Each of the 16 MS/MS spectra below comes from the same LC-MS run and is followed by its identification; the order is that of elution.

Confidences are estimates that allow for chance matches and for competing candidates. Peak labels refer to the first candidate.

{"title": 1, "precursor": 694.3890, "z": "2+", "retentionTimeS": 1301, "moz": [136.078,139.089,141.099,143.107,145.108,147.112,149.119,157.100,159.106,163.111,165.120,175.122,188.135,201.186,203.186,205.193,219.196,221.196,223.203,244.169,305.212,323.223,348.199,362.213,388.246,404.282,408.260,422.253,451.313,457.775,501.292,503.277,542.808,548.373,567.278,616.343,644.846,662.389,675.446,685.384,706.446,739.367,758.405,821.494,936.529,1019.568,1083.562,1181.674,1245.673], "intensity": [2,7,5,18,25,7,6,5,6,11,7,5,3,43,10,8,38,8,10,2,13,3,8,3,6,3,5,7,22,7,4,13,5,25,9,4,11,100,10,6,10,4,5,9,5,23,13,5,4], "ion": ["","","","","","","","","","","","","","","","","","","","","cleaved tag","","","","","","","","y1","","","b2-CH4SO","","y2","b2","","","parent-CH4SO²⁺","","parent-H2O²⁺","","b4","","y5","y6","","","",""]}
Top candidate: [iTRAQ8plex]-M[Oxidation]DATTPK[iTRAQ8plex]
Certainty: highly likely, 90%
Alternative assignments: nothing close
Modifications: an iTRAQ 8-plex tag on the N-terminus, oxidation on M1 and an iTRAQ 8-plex tag on K7
Elemental formula: C45[13C]14H102N14[15N]2O19S
Matched intensity: 36%
Residues the ladder does not order: A3-T4

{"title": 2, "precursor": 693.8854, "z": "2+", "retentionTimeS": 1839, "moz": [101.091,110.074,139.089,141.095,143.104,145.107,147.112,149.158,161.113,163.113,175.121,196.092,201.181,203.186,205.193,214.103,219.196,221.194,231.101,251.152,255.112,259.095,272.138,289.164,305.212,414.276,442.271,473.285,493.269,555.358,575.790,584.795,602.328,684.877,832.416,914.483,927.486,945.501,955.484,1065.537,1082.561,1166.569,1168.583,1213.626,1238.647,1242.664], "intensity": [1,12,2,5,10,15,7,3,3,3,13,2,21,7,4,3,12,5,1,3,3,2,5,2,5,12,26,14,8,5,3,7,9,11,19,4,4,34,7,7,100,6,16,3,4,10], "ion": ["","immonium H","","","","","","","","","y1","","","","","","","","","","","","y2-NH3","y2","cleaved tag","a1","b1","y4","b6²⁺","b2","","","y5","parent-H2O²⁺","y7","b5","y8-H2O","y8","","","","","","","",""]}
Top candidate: [iTRAQ8plex]-HLTEEALNR
Certainty: almost certain, 99%
Alternative assignments: nothing close
Modifications: an iTRAQ 8-plex tag on the N-terminus
Elemental formula: C52[13C]7H99N18[15N]O19
Matched intensity: 40%
Residues the ladder does not order: T3-E4

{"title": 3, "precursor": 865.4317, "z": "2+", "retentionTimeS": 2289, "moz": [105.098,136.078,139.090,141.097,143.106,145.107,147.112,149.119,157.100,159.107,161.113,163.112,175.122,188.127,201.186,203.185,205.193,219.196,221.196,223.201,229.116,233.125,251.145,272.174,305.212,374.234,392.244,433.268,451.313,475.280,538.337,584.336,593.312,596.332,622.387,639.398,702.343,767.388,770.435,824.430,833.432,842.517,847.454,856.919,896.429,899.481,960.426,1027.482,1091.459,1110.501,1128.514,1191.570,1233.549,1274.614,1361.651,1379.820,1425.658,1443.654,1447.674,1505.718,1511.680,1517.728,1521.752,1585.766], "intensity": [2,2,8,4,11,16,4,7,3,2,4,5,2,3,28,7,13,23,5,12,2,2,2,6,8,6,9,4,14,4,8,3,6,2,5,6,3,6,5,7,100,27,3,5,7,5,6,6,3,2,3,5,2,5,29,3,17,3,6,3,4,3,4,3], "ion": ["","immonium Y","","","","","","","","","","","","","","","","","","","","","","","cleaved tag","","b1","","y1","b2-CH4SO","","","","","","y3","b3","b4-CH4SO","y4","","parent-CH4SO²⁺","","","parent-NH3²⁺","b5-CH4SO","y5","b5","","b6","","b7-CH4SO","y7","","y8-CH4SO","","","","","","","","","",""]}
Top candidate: [iTRAQ8plex]-SM[Oxidation]YEEMTSK[iTRAQ8plex]
Certainty: highly likely, 90%
Alternative assignments: nothing close
Modifications: an iTRAQ 8-plex tag on the N-terminus, oxidation on M2 and an iTRAQ 8-plex tag on K9
Elemental formula: C59[13C]14H120N16[15N]2O25S2
Matched intensity: 38%
Residues the ladder does not order: T7-S8

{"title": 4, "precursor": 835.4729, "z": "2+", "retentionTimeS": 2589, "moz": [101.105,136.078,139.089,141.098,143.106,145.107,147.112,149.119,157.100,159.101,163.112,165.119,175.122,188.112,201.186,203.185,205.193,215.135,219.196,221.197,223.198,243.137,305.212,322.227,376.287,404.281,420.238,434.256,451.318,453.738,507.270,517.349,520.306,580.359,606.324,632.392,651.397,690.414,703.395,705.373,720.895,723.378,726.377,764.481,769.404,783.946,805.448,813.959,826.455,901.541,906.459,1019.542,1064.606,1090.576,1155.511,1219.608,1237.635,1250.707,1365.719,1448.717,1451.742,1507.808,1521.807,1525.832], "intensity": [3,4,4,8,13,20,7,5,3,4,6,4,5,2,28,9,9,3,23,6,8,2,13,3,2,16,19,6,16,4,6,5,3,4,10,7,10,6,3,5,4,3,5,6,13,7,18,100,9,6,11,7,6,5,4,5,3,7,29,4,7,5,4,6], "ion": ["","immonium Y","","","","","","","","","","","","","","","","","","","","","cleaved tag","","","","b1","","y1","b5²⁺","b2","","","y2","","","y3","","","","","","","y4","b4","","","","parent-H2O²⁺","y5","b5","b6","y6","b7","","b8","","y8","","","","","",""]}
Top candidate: [iTRAQ8plex]-DSVYHLAEK[iTRAQ8plex]
Certainty: almost certain, 99%
Alternative assignments: nothing close
Modifications: an iTRAQ 8-plex tag on the N-terminus and an iTRAQ 8-plex tag on K9
Elemental formula: C61[13C]14H120N18[15N]2O22
Matched intensity: 26%
Residues the ladder does not order: none

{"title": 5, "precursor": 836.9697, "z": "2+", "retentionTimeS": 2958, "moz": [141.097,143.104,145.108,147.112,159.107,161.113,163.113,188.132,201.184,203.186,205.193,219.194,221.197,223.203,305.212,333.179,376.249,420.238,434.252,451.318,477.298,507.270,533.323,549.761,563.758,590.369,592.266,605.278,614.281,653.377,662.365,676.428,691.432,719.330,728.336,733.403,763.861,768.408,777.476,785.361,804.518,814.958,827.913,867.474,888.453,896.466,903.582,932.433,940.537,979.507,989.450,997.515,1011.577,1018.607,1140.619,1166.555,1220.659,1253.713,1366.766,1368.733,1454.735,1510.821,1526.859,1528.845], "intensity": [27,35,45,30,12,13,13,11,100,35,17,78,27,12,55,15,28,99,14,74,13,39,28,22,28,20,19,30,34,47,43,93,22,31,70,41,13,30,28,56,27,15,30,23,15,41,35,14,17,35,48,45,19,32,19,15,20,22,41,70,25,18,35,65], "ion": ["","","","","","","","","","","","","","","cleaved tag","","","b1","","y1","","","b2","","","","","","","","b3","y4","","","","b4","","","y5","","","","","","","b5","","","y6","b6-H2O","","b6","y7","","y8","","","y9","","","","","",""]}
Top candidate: [iTRAQ8plex]-DIEAYTPGAK[iTRAQ8plex]
Certainty: almost certain, 99%
Alternative assignments: nothing close
Modifications: an iTRAQ 8-plex tag on the N-terminus and an iTRAQ 8-plex tag on K10
Elemental formula: C61[13C]14H121N17[15N]2O23
Matched intensity: 30%
Residues the ladder does not order: P7-A9

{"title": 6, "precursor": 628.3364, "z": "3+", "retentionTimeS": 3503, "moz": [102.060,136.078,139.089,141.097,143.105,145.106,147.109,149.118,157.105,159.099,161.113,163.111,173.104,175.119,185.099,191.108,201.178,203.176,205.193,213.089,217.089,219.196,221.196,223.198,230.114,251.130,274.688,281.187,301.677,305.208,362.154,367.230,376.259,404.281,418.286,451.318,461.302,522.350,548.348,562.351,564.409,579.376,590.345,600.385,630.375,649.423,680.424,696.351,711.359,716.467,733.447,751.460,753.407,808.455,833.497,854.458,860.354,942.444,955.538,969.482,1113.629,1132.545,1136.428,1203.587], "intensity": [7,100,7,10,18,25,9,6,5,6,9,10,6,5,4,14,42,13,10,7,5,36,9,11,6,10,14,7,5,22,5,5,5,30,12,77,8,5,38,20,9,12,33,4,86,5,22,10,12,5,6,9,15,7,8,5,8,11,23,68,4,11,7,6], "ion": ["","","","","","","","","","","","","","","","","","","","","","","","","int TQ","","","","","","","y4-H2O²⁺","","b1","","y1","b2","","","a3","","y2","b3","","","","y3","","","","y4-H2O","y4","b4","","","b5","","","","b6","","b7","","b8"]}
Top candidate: [iTRAQ8plex]-VGEYTDYATQK[iTRAQ8plex]
Certainty: almost certain, 99%
Alternative assignments: nothing close
Modifications: an iTRAQ 8-plex tag on the N-terminus and an iTRAQ 8-plex tag on K11
Elemental formula: C70[13C]14H131N19[15N]2O27
Matched intensity: 32%
Residues the ladder does not order: none

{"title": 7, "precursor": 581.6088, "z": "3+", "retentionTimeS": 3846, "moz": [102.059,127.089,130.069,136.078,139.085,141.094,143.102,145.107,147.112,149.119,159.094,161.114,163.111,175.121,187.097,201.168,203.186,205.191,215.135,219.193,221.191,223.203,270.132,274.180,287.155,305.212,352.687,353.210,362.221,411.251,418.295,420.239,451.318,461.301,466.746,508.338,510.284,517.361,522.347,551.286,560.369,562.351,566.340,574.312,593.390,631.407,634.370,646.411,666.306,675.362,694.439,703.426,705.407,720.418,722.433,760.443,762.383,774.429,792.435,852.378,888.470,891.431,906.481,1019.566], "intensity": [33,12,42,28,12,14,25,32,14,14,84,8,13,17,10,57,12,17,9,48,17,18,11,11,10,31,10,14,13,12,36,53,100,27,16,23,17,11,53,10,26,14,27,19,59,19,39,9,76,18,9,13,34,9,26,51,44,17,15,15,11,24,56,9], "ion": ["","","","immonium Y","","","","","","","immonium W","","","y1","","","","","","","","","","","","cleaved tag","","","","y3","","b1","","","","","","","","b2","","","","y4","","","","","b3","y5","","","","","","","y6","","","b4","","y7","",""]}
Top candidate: [iTRAQ8plex]-DMDWESTYHVR
Certainty: almost certain, 99%
Alternative assignments: nothing close
Modifications: an iTRAQ 8-plex tag on the N-terminus
Elemental formula: C69[13C]7H111N20[15N]O24S
Matched intensity: 26%
Residues the ladder does not order: H9-V10
Apparently also in the isolation window: [iTRAQ8plex]-DTIASNLEAAK[iTRAQ8plex] [z=3] - y1 451.32, y3 593.39, b3 634.37, b4 705.41, y4 722.43, b6 906.48, b7 1019.57

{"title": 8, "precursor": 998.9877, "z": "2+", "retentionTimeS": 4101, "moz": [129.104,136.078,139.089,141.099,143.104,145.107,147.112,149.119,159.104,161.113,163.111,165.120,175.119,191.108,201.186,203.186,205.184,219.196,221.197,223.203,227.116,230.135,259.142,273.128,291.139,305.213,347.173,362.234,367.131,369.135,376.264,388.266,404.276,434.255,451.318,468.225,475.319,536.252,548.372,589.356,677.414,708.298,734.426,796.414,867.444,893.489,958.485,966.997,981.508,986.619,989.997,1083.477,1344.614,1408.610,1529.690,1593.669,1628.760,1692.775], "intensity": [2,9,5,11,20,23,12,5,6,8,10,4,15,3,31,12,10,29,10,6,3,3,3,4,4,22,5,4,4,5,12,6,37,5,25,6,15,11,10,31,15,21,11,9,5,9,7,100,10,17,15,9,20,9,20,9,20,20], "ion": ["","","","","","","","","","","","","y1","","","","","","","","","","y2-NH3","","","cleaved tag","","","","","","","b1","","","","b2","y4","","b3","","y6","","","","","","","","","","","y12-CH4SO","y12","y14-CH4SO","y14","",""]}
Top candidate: [iTRAQ8plex]-VANPIVEM[Oxidation]DGDEMTR
Certainty: highly likely, 90%
Alternative assignments: nothing close
Modifications: an iTRAQ 8-plex tag on the N-terminus and oxidation on M8
Elemental formula: C75[13C]7H137N22[15N]O30S2
Matched intensity: 27%
Residues the ladder does not order: P4-D9, G10-D11, E12-T14

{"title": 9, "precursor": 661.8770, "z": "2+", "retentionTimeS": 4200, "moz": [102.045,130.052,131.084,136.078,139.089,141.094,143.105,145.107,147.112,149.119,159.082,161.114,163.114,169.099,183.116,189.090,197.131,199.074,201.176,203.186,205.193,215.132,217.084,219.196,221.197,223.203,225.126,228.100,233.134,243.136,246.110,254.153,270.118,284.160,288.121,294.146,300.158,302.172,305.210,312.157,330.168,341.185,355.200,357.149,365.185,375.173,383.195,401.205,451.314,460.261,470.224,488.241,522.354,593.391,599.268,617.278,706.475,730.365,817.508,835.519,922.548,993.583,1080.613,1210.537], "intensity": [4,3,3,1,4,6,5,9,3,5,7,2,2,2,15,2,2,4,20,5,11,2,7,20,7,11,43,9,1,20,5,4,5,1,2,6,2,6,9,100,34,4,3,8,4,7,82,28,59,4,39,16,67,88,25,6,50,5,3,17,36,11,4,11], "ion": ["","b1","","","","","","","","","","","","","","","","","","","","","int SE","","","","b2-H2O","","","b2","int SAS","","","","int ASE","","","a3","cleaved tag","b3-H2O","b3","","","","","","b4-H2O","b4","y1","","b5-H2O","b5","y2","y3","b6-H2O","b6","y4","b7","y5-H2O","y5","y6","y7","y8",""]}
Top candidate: [Acetyl]-SLSASEIAAK[iTRAQ8plex]
Certainty: almost certain, 99%
Alternative assignments: nothing close
Modifications: acetylation on the N-terminus and an iTRAQ 8-plex tag on K10
Elemental formula: C50[13C]7H99N14[15N]O20
Matched intensity: 78%
Residues the ladder does not order: none

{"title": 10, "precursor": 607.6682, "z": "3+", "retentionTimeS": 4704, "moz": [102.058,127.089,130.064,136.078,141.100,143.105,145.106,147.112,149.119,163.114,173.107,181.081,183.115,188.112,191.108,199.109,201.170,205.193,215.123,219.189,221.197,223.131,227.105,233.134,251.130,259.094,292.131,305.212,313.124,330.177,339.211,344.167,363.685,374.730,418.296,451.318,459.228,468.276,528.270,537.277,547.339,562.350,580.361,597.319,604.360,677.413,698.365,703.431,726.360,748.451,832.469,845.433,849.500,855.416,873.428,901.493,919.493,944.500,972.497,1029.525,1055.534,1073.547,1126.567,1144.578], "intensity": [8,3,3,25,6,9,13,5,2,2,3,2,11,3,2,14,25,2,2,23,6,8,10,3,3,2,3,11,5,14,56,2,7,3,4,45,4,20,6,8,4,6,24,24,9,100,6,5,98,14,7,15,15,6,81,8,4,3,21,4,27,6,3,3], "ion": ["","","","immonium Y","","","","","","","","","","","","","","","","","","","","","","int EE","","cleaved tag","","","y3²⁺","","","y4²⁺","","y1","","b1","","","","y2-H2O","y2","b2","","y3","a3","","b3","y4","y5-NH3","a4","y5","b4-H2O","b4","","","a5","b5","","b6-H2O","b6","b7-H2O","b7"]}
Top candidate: [iTRAQ8plex]-YEEFVTAPEK[iTRAQ8plex]
Certainty: almost certain, 99%
Alternative assignments: nothing close
Modifications: an iTRAQ 8-plex tag on the N-terminus and an iTRAQ 8-plex tag on K10
Elemental formula: C70[13C]14H129N17[15N]2O25
Matched intensity: 71%
Residues the ladder does not order: none

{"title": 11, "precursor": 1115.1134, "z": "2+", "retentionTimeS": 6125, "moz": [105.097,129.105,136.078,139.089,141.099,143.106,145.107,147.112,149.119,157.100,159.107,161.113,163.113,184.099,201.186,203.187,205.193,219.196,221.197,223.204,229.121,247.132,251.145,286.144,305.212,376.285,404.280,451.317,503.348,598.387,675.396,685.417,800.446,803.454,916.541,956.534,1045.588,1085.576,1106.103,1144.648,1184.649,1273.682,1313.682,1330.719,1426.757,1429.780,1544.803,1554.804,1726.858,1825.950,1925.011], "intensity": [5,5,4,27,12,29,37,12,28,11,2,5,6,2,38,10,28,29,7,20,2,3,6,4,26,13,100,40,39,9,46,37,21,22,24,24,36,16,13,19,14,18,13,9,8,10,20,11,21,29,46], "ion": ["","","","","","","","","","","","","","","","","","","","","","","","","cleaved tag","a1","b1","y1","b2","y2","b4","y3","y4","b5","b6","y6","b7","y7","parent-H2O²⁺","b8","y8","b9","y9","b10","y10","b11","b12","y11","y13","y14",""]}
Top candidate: [iTRAQ8plex]-VVGDQLEVEGVDSFK[iTRAQ8plex]
Certainty: almost certain, 99%
Alternative assignments: nothing close
Modifications: an iTRAQ 8-plex tag on the N-terminus and an iTRAQ 8-plex tag on K15
Elemental formula: C85[13C]14H161N23[15N]2O32
Matched intensity: 63%
Residues the ladder does not order: G3-D4

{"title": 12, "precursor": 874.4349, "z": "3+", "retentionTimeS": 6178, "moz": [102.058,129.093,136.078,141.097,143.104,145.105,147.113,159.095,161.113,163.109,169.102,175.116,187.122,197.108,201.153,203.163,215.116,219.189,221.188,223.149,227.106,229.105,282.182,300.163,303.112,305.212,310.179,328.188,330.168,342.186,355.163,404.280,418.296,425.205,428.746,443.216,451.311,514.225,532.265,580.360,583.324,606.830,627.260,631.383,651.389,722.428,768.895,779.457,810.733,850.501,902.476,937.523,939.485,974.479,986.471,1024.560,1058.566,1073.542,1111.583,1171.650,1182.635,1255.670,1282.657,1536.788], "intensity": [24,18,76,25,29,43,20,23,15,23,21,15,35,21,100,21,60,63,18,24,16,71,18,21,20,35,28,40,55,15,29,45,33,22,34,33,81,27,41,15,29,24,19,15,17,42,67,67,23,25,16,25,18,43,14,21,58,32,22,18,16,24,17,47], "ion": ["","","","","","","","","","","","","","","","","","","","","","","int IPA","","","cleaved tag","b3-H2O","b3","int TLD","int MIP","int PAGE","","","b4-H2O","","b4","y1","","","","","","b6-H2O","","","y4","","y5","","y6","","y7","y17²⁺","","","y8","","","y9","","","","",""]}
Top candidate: [Acetyl]-ATLDSDVAMIPAGEPSSSAGPSSK[iTRAQ8plex]
Certainty: highly likely, 90%
Alternative assignments: nothing close
Modifications: acetylation on the N-terminus and an iTRAQ 8-plex tag on K24
Elemental formula: C103[13C]7H181N28[15N]O42S
Matched intensity: 29%
Residues the ladder does not order: A1-L3, S5-V7, A8-P15, P21-S23

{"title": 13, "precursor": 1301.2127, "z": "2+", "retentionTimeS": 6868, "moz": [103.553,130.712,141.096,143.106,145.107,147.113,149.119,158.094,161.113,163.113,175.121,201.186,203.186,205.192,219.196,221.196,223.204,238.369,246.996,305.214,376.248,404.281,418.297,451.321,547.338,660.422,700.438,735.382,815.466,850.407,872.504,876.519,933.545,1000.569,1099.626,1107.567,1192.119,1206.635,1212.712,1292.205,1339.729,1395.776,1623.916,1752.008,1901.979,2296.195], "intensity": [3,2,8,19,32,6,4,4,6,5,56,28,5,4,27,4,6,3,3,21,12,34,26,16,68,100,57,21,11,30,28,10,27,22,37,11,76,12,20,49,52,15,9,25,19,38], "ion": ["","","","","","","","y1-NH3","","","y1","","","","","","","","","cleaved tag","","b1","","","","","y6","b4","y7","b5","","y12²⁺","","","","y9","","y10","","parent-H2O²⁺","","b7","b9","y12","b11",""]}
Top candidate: [iTRAQ8plex]-VSEDDK[iTRAQ8plex]LVEYDALLLDR
Certainty: almost certain, 99%
Alternative assignments: nothing close
Modifications: an iTRAQ 8-plex tag on the N-terminus and an iTRAQ 8-plex tag on K6
Elemental formula: C101[13C]14H189N27[15N]2O38
Matched intensity: 36%
Residues the ladder does not order: S2-D4, K6-L7, A12-D16

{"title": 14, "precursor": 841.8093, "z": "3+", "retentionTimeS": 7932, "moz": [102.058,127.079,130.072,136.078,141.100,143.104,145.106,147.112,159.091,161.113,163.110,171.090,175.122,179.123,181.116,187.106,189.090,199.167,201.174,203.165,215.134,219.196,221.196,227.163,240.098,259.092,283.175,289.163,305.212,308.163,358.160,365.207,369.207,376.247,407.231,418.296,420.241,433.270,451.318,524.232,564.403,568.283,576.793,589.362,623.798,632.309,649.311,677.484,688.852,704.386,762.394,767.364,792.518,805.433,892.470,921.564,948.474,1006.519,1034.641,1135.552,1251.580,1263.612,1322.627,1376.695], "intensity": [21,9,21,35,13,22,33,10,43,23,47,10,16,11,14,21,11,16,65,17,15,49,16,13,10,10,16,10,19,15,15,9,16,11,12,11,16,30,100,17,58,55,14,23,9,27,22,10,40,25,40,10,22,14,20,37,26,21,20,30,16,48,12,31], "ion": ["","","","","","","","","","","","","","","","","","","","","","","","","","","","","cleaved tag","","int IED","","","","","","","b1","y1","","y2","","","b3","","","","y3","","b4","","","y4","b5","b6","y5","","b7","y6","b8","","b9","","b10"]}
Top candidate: [iTRAQ8plex]-QGVDTSNEQLLIEDIIK[iTRAQ8plex]
Certainty: almost certain, 99%
Alternative assignments: nothing close
Modifications: an iTRAQ 8-plex tag on the N-terminus and an iTRAQ 8-plex tag on K17
Elemental formula: C96[13C]14H187N27[15N]2O37
Matched intensity: 35%
Residues the ladder does not order: G2-V3

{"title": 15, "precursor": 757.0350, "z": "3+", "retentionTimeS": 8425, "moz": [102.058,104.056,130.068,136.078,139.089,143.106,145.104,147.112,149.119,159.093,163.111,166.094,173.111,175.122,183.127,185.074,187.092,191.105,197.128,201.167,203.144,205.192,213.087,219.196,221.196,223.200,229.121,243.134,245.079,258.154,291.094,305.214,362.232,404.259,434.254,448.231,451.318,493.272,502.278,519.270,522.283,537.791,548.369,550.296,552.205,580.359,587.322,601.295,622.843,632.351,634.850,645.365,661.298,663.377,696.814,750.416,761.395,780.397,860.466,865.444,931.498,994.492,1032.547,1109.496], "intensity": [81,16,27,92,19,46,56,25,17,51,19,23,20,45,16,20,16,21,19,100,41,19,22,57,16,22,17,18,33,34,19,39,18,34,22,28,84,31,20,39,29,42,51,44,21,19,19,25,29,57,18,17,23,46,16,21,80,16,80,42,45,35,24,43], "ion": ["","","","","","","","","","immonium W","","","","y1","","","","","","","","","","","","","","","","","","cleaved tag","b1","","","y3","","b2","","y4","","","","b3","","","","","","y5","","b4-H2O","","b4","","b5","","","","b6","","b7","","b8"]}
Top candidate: [iTRAQ8plex]-GMGLSDEDETAVQLAWSR
Certainty: highly likely, 90%
Alternative assignments: nothing close
Modifications: an iTRAQ 8-plex tag on the N-terminus
Elemental formula: C89[13C]7H153N26[15N]O34S
Matched intensity: 25%
Residues the ladder does not order: E9-Q13, W16-S17

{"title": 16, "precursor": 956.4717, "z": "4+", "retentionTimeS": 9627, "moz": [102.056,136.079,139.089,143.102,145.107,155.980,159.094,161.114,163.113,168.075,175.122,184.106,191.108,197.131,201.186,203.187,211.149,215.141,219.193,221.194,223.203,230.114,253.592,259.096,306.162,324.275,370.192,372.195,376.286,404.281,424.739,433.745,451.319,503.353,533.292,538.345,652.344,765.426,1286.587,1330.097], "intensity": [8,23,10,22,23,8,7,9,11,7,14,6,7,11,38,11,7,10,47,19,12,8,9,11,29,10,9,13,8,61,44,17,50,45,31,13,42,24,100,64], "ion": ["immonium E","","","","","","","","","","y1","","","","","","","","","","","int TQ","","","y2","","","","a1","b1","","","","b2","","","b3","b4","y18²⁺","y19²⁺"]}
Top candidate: [iTRAQ8plex]-VVC[Methylthio]LTQAVSPDELK[iTRAQ8plex]EDEDYEEIIEDMR
Certainty: highly likely, 90%
Alternative assignments: nothing close
Modifications: an iTRAQ 8-plex tag on the N-terminus, methylthio (MMTS) blocking on C3 and an iTRAQ 8-plex tag on K14
Elemental formula: C149[13C]14H264N38[15N]2O58S3
Matched intensity: 45%
Residues the ladder does not order: T5-V8, P10-D25

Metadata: Species in the dataset: Lupinus albus and Lupinus mutabilis. Sample details: material: embryonic axes; time: 96 h in vitro culture; medium: Heller medium. Protease: trypsin. Source instrument: Q Exactive.